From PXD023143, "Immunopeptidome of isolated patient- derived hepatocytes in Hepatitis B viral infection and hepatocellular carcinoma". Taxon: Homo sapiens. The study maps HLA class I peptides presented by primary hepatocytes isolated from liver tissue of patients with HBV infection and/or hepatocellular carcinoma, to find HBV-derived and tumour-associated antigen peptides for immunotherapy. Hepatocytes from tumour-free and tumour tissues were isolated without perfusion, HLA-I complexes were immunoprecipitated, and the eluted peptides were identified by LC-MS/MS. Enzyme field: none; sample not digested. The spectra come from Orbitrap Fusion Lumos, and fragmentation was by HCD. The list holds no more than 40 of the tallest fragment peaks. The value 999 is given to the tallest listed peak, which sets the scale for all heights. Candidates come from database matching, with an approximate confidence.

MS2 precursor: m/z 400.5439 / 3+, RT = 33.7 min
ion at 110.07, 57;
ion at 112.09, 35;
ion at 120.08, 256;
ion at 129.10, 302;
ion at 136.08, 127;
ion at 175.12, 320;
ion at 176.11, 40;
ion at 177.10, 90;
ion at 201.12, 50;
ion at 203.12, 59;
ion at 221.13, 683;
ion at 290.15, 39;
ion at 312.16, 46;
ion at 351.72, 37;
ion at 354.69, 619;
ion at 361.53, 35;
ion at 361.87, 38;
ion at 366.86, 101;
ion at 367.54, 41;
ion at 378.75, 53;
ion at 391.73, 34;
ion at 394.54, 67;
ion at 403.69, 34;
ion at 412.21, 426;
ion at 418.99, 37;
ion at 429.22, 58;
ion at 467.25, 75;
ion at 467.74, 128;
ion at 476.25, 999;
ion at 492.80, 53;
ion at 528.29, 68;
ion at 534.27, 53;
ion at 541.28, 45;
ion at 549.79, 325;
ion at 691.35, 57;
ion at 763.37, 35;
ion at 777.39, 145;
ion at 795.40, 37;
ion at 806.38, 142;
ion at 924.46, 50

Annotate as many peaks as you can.
112.09  imm(R-NH3)
120.08  imm(F)
136.08  imm(Y)
175.12  y1
221.13  a2
290.15  y2
354.69  y5^2
366.86  y8^3
394.54  p-H2O^3
403.69  y6-NH3^2
412.21  y6^2
429.22  y3-NH3
467.25  y7-H2O^2
467.74  y7-NH3^2
476.25  y7^2
528.29  y4-NH3
534.27  int. DYVR
541.28  y8-NH3^2
549.79  y8^2
691.35  y5-NH3
806.38  y6-NH3

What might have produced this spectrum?
TFKDYVRDR
ID confidence: near certain, 99%
Alternative assignments: none